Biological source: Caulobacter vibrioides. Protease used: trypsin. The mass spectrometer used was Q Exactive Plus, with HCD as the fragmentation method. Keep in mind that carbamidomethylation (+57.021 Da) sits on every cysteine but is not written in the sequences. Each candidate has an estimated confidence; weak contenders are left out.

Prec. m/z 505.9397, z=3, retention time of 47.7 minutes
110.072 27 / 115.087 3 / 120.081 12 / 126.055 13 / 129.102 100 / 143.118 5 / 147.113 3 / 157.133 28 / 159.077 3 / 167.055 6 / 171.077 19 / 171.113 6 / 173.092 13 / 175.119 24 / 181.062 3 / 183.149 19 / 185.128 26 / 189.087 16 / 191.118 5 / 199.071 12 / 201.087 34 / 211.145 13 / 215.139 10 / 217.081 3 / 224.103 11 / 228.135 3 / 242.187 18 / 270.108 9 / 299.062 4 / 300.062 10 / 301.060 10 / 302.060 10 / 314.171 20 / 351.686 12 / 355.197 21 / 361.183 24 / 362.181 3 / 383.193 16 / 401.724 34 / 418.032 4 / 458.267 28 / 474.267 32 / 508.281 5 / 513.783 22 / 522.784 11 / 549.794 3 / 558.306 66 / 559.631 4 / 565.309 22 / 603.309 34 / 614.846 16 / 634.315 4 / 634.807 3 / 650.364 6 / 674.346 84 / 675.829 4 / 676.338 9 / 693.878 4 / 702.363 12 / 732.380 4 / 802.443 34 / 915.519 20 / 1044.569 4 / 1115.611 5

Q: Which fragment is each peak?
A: 175.119: y1 +R, 361.183: y3 +GE, 474.267: y4 +L, 603.309: y5 +E, 674.346: y6 +A, 802.443: y7 +K, 401.724: y7++, 915.519: y8 +L, 458.267: y8++, 1044.569: y9 +E, 522.784: y9++, 1115.611: y10 +A, 558.306: y10++, 614.846: y11++ +L, 650.364: y12++ +A, 693.878: y13++ +S, 217.081: b2 +ES, 513.783: y9-H2O++, 549.794: y10-NH3++, 199.071: b2-H2O, 270.108: b3-H2O, 383.193: b4-H2O, 189.087: a2, 143.118: int LG-CO, 157.133: int AL-CO, 159.077: int SA, 171.113: int LG, 173.092: int AE-CO, 185.128: int AL, 201.087: int AE, 242.187: int LK, 314.171: int LAE

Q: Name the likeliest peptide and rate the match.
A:
* ESALAELKAELGER - 99%

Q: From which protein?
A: 3-oxoacyl-[acyl-carrier-protein] reductase (CCNA_01747, A0A0H3C8Q3), residues 40 to 53.

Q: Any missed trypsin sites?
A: Cleavage did not occur after K8; the total is 1.